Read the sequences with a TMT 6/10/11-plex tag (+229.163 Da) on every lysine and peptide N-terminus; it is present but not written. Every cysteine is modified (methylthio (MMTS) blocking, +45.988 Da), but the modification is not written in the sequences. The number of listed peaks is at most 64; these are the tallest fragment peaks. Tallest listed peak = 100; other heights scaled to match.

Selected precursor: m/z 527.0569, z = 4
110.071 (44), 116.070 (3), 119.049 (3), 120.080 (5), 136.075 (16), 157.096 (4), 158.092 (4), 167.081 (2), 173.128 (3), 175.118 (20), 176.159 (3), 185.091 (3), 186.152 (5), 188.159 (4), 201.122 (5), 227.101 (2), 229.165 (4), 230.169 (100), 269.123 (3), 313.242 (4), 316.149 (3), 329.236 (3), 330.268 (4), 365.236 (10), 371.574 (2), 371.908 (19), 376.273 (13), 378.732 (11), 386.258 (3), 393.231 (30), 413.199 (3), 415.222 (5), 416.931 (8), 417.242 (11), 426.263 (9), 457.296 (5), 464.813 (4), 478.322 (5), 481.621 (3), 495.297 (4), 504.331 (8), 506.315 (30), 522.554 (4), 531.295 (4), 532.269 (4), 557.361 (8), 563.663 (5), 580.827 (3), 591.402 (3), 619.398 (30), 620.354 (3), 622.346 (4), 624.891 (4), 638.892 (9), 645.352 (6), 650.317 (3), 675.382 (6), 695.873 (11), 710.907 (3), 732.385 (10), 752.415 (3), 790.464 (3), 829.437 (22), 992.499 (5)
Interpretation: YIIHKYPSLDLER (firm)
Modified residues: only the fixed ones | Chemical formula: C93[13C]8H159N21[15N]2O25 | Precursor mass error: -4.8 ppm | Share of listed intensity explained: 77% | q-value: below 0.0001 | Residues the ladder does not order: L11-E12
Peaks accounted for: 230.169 tag ion, 110.071 Imm-H, 393.231 b1, 506.315 b2, 619.398 b3, 829.437 y7, 175.118 y1, 371.908 b5+++, 136.075 Imm-Y, 378.732 b4++, 417.242 y3, 732.385 y6, 365.236 a1, 426.263 b6+++, 638.892 b6++, 557.361 b5++, 675.382 y9++, 645.352 y5, 415.222 y7++, 478.322 a2, 201.122 SL internal, 563.663 b10+++, 992.499 y8, 532.269 y4, 158.092 y1-NH3, 157.096 PS-CO internal, 522.554 precursor-H2O++++, 413.199 PSLD internal, 185.091 PS internal, 591.402 a3, 173.128 SL-CO internal, 316.149 SLD internal, 167.081 PS-H2O internal

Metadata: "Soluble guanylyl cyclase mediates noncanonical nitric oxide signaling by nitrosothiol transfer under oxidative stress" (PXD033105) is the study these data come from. The study's record names Mus musculus and Rattus norvegicus. Protease for the digest: trypsin. Run on Q Exactive HF.